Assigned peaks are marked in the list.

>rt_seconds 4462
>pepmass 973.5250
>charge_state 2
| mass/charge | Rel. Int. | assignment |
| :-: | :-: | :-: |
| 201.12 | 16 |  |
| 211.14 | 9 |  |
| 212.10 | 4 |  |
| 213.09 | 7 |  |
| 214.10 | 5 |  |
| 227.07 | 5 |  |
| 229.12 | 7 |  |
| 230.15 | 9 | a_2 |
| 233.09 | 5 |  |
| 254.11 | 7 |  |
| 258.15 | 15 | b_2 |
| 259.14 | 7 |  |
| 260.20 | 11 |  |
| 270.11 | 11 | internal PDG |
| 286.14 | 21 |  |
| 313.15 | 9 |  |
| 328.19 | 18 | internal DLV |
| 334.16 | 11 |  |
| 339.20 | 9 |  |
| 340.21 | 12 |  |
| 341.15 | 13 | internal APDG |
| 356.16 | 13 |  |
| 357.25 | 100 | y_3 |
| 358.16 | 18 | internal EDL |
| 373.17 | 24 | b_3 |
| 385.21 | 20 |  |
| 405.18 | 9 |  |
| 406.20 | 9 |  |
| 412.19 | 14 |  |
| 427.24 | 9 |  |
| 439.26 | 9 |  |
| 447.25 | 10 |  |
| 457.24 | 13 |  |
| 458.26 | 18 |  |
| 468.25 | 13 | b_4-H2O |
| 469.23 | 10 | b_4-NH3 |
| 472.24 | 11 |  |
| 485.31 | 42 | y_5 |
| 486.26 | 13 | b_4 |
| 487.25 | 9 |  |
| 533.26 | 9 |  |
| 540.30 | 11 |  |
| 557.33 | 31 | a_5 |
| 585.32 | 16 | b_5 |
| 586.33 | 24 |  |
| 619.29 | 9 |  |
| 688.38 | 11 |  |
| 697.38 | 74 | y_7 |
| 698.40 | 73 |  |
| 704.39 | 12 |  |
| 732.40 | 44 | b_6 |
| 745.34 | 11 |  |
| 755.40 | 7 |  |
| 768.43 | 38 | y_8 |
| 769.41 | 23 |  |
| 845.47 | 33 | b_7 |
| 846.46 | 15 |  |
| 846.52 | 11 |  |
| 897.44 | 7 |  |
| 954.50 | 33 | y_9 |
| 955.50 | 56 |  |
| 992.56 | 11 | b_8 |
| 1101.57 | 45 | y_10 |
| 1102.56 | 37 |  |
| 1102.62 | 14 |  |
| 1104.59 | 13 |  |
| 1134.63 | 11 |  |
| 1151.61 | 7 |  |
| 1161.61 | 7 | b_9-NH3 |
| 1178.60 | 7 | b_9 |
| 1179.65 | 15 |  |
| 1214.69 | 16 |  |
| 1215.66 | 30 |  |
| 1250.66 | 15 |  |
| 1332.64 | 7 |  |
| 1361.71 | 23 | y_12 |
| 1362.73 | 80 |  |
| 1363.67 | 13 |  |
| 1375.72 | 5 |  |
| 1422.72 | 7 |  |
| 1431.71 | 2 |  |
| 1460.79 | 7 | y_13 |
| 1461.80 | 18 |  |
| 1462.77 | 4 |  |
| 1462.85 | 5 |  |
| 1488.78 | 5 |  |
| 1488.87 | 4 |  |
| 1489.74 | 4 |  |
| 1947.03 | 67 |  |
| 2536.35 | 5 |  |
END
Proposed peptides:
  KEDLVFIFWAPDGAPLK [0.99]
Calculated mass: 1945.0349 Da; Intensity explained: 41%; Cleavages seen: 11 of 16; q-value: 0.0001

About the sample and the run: The sample comes from Oncorhynchus mykiss. Sample details: material: posterior intestinal mucosa; treatment: mock exposure (sterile tryptic soya broth); time: 3 days post exposure; extract: FASP tryptic digest. Proteins were proteolysed with trypsin. MS/MS acquired on TripleTOF 5600.